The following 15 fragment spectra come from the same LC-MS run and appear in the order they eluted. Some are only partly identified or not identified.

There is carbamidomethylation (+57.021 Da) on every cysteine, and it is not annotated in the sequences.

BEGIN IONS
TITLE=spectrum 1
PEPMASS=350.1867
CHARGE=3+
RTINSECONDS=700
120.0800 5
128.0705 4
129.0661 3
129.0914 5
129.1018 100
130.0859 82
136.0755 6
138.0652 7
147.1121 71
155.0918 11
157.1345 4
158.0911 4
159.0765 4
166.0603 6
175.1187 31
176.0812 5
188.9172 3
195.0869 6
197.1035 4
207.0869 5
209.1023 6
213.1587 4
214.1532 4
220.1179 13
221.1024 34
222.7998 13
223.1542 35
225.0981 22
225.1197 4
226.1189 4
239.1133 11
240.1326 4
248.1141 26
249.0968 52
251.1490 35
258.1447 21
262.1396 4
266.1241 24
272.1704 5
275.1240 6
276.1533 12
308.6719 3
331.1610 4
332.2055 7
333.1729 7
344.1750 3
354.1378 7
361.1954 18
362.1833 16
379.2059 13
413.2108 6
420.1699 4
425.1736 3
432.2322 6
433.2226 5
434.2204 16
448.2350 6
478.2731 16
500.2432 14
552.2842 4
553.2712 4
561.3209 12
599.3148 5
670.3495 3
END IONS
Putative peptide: QHLAVSHEK 90%; alternatively HQLVHTGEK 5%
More than one sequence is compatible with the scan.
Calculated monoisotopic mass: 1047.5461 Da
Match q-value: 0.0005
Protein match: E3 ubiquitin-protein ligase UBR4 (Ubr4, A2AN08)
Residues: 1908-1916
Annotation under the best match: 129.10 y1-H2O, 130.09 y1-NH3, 147.11 y1, 249.10 b2-NH3, 251.15 int HL, 223.15 int HL-CO, 248.11 b2-H2O, 266.12 b2, 225.10 int SH, 258.14 y2-H2O, 361.20 b3-H2O, 362.18 b3-NH3, 500.24 y4, 379.21 b3, 276.15 y2, 354.14 int SHE, 413.21 y3, 432.23 b4-H2O, 207.09 int SH-H2O, 433.22 b4-NH3, 599.31 y5, 197.10 int SH-CO, 670.35 y6

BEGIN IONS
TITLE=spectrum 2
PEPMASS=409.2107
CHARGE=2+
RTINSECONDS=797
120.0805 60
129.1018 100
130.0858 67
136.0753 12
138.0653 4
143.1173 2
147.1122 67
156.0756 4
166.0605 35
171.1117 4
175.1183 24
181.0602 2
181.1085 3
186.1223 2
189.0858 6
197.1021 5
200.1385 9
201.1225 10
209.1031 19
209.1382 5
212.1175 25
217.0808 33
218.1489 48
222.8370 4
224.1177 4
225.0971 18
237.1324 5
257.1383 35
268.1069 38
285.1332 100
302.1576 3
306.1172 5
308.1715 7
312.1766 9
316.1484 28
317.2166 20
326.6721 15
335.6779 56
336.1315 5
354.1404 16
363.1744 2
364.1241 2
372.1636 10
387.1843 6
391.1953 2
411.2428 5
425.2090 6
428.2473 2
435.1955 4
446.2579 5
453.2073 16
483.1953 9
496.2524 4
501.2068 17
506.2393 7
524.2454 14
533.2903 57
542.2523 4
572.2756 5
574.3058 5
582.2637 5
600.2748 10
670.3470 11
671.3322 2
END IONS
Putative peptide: FHSEVAK 99%
Calculated monoisotopic mass: 816.4130 Da
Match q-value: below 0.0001
Protein match: ADP-ribosylation factor-binding protein GGA2 (Gga2, Q6P5E6)
Residues: 100-106
Annotation: 285.13 b2, 129.10 y1-H2O, 147.11 y1, 130.09 y1-NH3, 120.08 Imm-F, 533.29 y5, 335.68 y6²⁺, 218.15 y2, 257.14 a2, 217.08 int SE, 316.15 int SEV, 317.22 y3, 225.10 int HS, 501.21 b4, 453.21 int HSEV, 354.14 int HSE, 326.67 y6-H2O²⁺, 670.35 y6, 201.12 y2-NH3, 600.27 b5, 372.16 b3, 483.20 b4-H2O, 200.14 y2-H2O, 189.09 int SE-CO, 387.18 int SEVA, 446.26 y4, 582.26 b5-H2O, 336.13 int HSE-H2O, 572.28 a5, 197.10 int HS-CO, 171.11 int VA, 143.12 int VA-CO, 428.25 y4-H2O

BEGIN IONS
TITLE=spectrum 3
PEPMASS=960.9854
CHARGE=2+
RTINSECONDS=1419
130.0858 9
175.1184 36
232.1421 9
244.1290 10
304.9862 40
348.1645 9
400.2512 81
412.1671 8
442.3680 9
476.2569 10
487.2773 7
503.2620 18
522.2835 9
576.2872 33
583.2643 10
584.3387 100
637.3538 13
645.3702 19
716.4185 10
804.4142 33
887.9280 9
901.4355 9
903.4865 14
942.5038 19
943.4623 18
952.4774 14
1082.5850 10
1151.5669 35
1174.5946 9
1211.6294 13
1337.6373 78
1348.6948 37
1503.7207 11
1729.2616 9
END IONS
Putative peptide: DKESLHENLRDPSPGVK 99%
Calculated monoisotopic mass: 1919.9701 Da
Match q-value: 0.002
Protein match: Paladin (Pald1, P70261)
Residues: 187-203
Annotation: 584.34 y6, 400.25 y4, 1337.64 b11, 1348.69 y12, 952.48 parent-NH3²⁺, 903.49 y16²⁺, 1211.63 y11, 1503.72 b13-H2O, 1082.59 y10, 476.26 y9-NH3²⁺, 244.13 b2, 887.93 b16²⁺, 130.09 y1-NH3, 487.28 y5

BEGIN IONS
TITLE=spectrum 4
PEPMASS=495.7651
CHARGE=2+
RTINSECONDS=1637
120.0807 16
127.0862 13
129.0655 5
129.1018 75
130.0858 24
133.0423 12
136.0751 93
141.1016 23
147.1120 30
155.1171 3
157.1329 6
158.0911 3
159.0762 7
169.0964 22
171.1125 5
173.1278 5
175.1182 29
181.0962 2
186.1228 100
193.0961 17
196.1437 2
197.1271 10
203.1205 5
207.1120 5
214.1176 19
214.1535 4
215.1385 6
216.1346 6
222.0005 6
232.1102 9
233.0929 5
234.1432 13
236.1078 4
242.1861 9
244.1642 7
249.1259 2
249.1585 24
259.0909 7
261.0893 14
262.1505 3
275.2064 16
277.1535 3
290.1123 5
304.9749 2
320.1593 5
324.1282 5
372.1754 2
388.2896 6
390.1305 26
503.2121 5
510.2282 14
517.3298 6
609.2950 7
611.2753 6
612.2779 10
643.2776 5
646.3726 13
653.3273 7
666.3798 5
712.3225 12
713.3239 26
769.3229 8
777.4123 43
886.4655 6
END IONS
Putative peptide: NVMEELKK 99%
Calculated monoisotopic mass: 989.5216 Da
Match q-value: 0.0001
Protein match: Ceramide transfer protein (Cert1, Q9EQG9)
Residues: 293-300
Annotation: 186.12 a2, 129.10 y1-H2O, 777.41 y6, 147.11 y1, 390.13 int MEE, 130.09 y1-NH3, 214.12 b2, 275.21 y2, 646.37 y5, 388.29 y3, 517.33 y4, 503.21 int MEEL, 372.18 int EEL

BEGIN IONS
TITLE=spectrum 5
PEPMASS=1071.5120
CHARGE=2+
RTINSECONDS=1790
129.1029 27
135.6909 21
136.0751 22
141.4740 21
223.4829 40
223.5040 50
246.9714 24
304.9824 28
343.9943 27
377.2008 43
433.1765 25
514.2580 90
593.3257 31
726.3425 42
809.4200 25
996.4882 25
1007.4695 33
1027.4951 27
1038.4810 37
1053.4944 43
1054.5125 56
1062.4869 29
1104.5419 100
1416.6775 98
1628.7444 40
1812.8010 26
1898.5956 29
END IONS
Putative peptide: YEGIRPAPGYPSQPDHTEK 60%; alternatively none of these 40%
Annotation: 1104.54 b10, 1416.68 b13, 514.26 y4, 377.20 y3, 726.34 y6, 1628.74 b15, 1038.48 y9, 129.10 y1-H2O, 136.08 Imm-Y

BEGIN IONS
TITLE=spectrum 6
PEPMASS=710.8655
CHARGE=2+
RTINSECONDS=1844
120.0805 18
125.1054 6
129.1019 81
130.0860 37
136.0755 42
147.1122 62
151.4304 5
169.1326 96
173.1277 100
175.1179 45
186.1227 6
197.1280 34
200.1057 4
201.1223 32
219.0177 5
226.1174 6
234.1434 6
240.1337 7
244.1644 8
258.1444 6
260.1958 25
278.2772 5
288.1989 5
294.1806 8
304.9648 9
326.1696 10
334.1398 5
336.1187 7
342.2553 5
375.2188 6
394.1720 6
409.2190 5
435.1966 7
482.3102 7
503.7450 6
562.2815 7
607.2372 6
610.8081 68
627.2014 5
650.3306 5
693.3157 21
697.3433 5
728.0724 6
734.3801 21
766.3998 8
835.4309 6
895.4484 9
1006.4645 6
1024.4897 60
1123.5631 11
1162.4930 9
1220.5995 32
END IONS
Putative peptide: SLPVEEKNETFK 99%
Calculated monoisotopic mass: 1419.7246 Da
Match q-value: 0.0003
Protein match: Ankyrin repeat, SAM and basic leucine zipper domain-containing protein 1 (Asz1, Q8VD46)
Residues: 40-51
Annotation: 173.13 a2, 169.13 int PV-CO, 129.10 y1-H2O, 610.81 y10²⁺, 147.11 y1, 1024.49 y8, 130.09 y1-NH3, 197.13 int PV, 201.12 b2, 1220.60 y10, 120.08 Imm-F, 1123.56 y9, 326.17 int PVE, 895.45 y7, 766.40 y6, 294.18 y2, 562.28 y9²⁺, 240.13 int EK-H2O, 503.75 y8-H2O²⁺, 258.14 int EK, 697.34 int PVEEKN

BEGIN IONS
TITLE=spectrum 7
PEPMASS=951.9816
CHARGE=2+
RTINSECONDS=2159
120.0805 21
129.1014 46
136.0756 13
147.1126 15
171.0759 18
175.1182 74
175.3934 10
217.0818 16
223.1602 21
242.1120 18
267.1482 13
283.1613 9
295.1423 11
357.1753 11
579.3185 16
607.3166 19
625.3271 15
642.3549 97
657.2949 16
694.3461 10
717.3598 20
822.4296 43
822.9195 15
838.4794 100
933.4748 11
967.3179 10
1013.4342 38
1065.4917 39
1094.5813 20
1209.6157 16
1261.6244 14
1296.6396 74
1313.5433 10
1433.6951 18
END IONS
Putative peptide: STAPLHSDQQPVPEQLR 99%
Calculated monoisotopic mass: 1901.9595 Da
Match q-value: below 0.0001
Protein match: Diacylglycerol kinase zeta (Dgkz, Q80UP3)
Residues: 630-646
Annotation: 838.48 y7, 642.35 y5, 1296.64 y11, 175.12 y1, 822.43 y14²⁺, 1065.49 b10, 717.36 y12²⁺, 1094.58 y9, 607.32 b6, 242.11 b3-H2O, 1433.70 y12, 171.08 b2-H2O, 579.32 a6, 1209.62 y10, 625.33 y5-NH3, 1261.62 b12, 357.18 b4, 694.35 b7

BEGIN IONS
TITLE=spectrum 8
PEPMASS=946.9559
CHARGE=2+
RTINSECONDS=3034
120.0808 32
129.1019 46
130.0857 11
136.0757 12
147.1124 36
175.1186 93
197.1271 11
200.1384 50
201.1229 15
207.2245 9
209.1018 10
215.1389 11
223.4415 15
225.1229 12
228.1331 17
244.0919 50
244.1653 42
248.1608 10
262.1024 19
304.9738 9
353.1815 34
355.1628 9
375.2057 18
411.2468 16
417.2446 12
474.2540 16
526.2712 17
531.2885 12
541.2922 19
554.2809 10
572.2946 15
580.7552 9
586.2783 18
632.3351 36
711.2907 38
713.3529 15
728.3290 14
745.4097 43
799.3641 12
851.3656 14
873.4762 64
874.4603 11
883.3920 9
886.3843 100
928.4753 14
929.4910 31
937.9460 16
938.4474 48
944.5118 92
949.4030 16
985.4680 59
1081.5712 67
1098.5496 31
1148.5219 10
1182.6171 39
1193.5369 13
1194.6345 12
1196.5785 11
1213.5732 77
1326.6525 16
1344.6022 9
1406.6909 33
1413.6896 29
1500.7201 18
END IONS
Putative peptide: (pyro)-QLQDNETHAQLTNLER 99%
Calculated monoisotopic mass: 1891.9024 Da
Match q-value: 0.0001
Protein match: Intraflagellar transport protein 74 homolog (Ift74, Q8BKE9)
Residues: 532-547
Annotation: 175.12 y1, 944.51 y8, 1081.57 y9, 873.48 y7, 938.45 parent-NH3²⁺, 745.41 y6, 1182.62 y10, 711.29 b6, 632.34 y5, 353.18 b3, 541.29 y9²⁺, 937.95 parent-H2O²⁺, 949.40 b8, 713.35 y12²⁺, 531.29 y4, 225.12 b2, 417.24 y3, 197.13 a2, 1344.60 b12-H2O
Probable co-eluting peptide: SSSMSSIDLVSASDDVHR, 2+, precursor 946.93. Ions: 262.10 b3, 411.25 y3, 526.27 y4, 728.33 y6, 799.36 y7, 985.47 y9, 1098.55 y10, 1213.57 y11, 1413.69 y13, 1500.72 y14

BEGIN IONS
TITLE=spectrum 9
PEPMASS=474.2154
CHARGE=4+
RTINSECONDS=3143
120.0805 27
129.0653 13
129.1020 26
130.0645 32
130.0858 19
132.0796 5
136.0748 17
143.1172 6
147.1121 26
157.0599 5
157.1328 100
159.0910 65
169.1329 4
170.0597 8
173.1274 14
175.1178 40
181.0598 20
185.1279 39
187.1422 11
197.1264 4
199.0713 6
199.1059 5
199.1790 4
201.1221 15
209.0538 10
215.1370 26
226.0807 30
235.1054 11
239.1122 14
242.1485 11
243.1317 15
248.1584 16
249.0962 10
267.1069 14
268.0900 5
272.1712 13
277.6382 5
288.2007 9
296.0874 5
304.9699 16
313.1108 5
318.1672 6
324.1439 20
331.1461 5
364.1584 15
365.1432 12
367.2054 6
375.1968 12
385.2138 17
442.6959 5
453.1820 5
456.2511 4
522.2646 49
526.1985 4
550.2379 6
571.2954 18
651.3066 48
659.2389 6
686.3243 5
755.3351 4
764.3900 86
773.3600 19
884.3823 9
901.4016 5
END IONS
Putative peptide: ENSPEHWLQSDWHTK 99%
Calculated monoisotopic mass: 1892.8442 Da
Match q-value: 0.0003
Protein match: Mediator of RNA polymerase II transcription subunit 23 (Med23, Q80YQ2)
Residues: 906-920
Annotation: 159.09 Imm-W, 226.08 b2-H2O, 129.10 y1-H2O, 147.11 y1, 773.36 y6, 130.09 y1-NH3, 571.30 y4, 385.21 y3, 248.16 y2, 364.16 int PEH, 884.38 y7-NH3, 367.21 y3-H2O, 550.24 int PEHW, 453.18 int EHW, 686.32 y5, 442.70 y7-NH3²⁺, 313.11 b3-H2O, 277.64 y4-NH3²⁺, 901.40 y7, 526.20 int SDWH, 755.34 b12²⁺

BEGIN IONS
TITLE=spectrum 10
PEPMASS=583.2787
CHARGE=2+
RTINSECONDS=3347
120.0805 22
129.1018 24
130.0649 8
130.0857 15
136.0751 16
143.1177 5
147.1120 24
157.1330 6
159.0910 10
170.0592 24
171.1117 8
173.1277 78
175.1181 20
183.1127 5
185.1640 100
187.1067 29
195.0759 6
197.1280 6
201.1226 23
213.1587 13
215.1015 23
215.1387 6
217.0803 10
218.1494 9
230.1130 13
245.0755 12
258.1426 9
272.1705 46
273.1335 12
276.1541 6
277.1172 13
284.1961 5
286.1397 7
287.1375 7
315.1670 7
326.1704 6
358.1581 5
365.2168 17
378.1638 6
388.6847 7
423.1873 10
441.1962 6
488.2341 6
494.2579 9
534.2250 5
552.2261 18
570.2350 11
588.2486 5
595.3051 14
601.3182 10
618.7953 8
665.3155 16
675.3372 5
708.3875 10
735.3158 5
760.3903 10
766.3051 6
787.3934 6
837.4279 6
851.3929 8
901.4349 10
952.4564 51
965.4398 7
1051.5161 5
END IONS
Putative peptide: SLNWLEM(ox)EK 99%
Calculated monoisotopic mass: 1164.5485 Da
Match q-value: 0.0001
Protein match: Proteasome assembly chaperone 2 (Psmg2, Q9EST4)
Residues: 157-165
Annotation: 173.13 a2, 129.10 y1-H2O, 147.11 y1, 201.12 b2, 552.23 y4, 665.32 y5, 130.09 y1-NH3, 901.43 y7-CH4SO, 423.19 y3, 159.09 Imm-W, 601.32 y5-CH4SO, 258.14 y2-H2O, 851.39 y6, 965.44 y7, 315.17 b3, 488.23 y4-CH4SO, 276.15 y2, 787.39 y6-CH4SO, 183.11 b2-H2O, 534.23 y4-H2O

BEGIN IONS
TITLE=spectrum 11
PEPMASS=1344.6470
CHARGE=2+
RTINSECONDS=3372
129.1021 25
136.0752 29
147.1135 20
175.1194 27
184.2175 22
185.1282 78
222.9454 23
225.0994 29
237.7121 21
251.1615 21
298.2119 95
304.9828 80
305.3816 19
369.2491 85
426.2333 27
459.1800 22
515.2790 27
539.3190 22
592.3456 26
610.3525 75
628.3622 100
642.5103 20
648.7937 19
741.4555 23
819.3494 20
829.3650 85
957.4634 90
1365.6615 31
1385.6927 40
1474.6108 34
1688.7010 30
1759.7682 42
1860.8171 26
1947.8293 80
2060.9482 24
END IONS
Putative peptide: ALLASTAISTAVDNSGSGDKPSSVSHSE 90%
Calculated monoisotopic mass: 2687.2886 Da
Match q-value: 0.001
Protein match: MAGE family member A13 (Magea13, Q99PA7)
Residues: 293-320
Annotation: 628.36 b7, 298.21 b3, 957.46 y9, 369.25 b4, 829.37 y8, 1947.83 y20, 185.13 b2, 610.35 b7-H2O, 1759.77 y18, 225.10 int SH, 1860.82 y19, 2060.95 y21, 741.46 b8, 459.18 y4, 539.32 b6-H2O

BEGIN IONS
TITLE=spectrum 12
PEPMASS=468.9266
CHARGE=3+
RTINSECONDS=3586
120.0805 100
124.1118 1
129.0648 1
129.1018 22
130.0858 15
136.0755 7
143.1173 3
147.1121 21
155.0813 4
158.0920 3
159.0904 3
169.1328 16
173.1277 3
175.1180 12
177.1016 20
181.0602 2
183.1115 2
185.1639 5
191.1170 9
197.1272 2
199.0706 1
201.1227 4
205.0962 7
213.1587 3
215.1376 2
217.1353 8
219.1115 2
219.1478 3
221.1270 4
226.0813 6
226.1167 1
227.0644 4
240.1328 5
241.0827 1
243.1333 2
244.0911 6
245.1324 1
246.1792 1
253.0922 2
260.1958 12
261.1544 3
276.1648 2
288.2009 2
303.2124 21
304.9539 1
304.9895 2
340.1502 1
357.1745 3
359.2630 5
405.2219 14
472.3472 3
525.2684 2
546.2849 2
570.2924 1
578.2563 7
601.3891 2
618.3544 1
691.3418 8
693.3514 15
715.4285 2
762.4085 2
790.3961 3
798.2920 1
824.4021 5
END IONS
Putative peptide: EKLDGFNELVIK 99%
Calculated monoisotopic mass: 1403.7660 Da
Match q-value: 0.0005
Protein match: Pericentrin (Pcnt, P48725)
Residues: 1315-1326
Annotation: 120.08 Imm-F, 129.10 y1-H2O, 147.11 y1, 130.09 y1-NH3, 260.20 y2, 359.26 y3, 240.13 b2-H2O, 357.17 int NEL, 472.35 y4, 601.39 y5, 525.27 b5-H2O, 715.43 y6

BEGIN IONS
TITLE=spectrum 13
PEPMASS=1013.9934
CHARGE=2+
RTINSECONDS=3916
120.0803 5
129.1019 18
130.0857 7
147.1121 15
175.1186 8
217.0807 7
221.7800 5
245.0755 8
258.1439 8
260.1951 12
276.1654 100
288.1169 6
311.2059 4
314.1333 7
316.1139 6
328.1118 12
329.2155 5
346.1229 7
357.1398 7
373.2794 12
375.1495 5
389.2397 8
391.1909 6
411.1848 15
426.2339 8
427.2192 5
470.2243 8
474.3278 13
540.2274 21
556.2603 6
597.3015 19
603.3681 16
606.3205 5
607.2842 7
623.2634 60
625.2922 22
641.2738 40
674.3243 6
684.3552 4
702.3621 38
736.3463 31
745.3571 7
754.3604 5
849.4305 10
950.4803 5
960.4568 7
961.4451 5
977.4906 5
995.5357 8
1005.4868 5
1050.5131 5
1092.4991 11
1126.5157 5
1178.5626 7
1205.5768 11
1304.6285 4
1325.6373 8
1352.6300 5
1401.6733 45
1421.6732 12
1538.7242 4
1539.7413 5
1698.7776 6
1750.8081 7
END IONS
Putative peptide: KSINYSELDQFPSELEK 99%
Calculated monoisotopic mass: 2025.9895 Da
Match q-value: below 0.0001
Protein match: Lymphocyte-specific helicase (Hells, Q60848)
Residues: 497-513
Annotation: 702.36 y6, 129.10 y1-H2O, 147.11 y1, 1421.67 y12, 849.43 y7, 1325.64 b11, 389.24 y3, 426.23 b4-NH3, 258.14 y2-H2O, 960.46 y8-NH3, 130.09 y1-NH3, 1178.56 b10, 314.13 int PSE, 1698.78 y14, 556.26 int PSELE, 427.22 int PSEL, 1005.49 parent-NH3²⁺, 120.08 Imm-F, 1050.51 b9, 606.32 b5, 977.49 y8, 329.22 b3, 684.36 y6-H2O, 311.21 b3-H2O

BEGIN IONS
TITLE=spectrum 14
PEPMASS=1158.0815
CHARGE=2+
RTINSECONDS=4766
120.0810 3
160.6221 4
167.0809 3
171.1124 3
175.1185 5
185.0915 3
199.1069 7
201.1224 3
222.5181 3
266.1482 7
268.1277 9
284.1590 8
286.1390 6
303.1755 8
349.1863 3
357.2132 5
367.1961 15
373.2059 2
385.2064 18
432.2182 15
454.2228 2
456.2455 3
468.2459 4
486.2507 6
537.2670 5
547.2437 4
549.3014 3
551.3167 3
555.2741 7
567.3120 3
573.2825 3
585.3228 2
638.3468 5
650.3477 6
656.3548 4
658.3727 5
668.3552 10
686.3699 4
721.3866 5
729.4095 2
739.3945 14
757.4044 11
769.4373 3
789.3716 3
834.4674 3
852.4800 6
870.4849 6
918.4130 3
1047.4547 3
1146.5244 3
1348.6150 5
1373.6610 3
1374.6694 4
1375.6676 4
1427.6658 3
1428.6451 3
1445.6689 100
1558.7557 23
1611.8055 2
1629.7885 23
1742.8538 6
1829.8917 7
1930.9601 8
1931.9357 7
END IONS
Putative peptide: TPSVTSLALPTTVEELEDEGAR 99%
Calculated monoisotopic mass: 2314.1540 Da
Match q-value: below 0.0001
Protein match: U3 small nucleolar RNA-associated protein 14 homolog A (Utp14a, Q640M1)
Residues: 565-586
Annotation: 1445.67 y13, 1629.79 y15, 1558.76 y14, 385.21 b4, 432.22 y4, 367.20 b4-H2O, 739.39 b8-H2O, 757.40 b8, 668.36 b7-H2O, 268.13 b3-H2O, 1930.96 y18, 303.18 y3, 284.16 int PSV, 1829.89 y17, 199.11 b2, 266.15 int PSV-H2O, 555.27 b6-H2O, 286.14 b3, 1742.85 y16, 852.48 b9-H2O, 870.48 b9, 486.25 b5, 1348.62 y12, 357.21 a4, 175.12 y1, 658.37 a7, 468.25 b5-H2O, 686.37 b7, 547.24 y5, 171.11 a2, 185.09 int PS, 201.12 int VT, 167.08 int PS-H2O, 789.37 y7, 918.41 y8, 573.28 b6, 1146.52 y10, 1427.67 y13-H2O, 1428.65 y13-NH3, 1047.45 y9, 585.32 int PSVTSL, 373.21 int TSLA, 729.41 a8

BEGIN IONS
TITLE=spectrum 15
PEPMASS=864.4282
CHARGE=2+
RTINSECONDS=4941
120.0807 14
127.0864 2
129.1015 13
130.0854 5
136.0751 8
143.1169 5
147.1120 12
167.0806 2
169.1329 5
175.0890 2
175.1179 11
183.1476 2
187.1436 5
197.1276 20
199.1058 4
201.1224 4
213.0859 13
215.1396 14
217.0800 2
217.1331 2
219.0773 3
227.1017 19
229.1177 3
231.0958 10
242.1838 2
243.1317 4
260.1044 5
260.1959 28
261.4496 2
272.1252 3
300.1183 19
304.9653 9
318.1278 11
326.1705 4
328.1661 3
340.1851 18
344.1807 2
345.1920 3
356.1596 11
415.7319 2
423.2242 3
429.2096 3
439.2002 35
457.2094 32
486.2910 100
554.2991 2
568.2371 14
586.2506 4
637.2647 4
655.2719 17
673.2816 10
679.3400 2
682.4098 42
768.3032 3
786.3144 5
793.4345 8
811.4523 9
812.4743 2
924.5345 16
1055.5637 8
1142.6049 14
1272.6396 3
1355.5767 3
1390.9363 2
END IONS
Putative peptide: (pyro)-QMLTESMLEPVPELK 99%
Calculated monoisotopic mass: 1726.8521 Da
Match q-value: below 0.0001
Annotation: 486.29 y4, 682.41 y6, 439.20 b4-H2O, 457.21 b4, 260.20 y2, 197.13 int PV, 227.10 int EP, 300.12 int TES-H2O, 340.19 int LEP, 655.27 b6-H2O, 924.53 y8, 568.24 b5-H2O, 1142.60 y10, 215.14 int LT, 213.09 int TE-H2O, 129.10 y1-H2O, 147.11 y1, 318.13 int TES, 356.16 b3, 673.28 b6, 231.10 int TE, 811.45 y7, 793.43 y7-H2O, 169.13 int PV-CO, 130.09 y1-NH3, 187.14 int LT-CO, 786.31 b7-H2O, 326.17 int EPV, 243.13 int LE, 586.25 b5, 199.11 int EP-CO, 328.17 a3, 219.08 int SM, 423.22 int EPVP, 217.08 int ES, 242.18 y2-H2O, 344.18 int LTE

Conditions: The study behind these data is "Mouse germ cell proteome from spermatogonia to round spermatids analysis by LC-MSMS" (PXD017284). Sampled organism(s): Mus musculus. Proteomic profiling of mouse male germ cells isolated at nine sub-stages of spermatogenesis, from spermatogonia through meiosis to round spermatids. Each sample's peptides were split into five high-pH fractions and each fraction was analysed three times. Conditions of this sample: material: male germ cells; fraction: fraction 1. Digestion enzyme: trypsin. The instrument in this experiment was Q Exactive HF; ions were fragmented by HCD.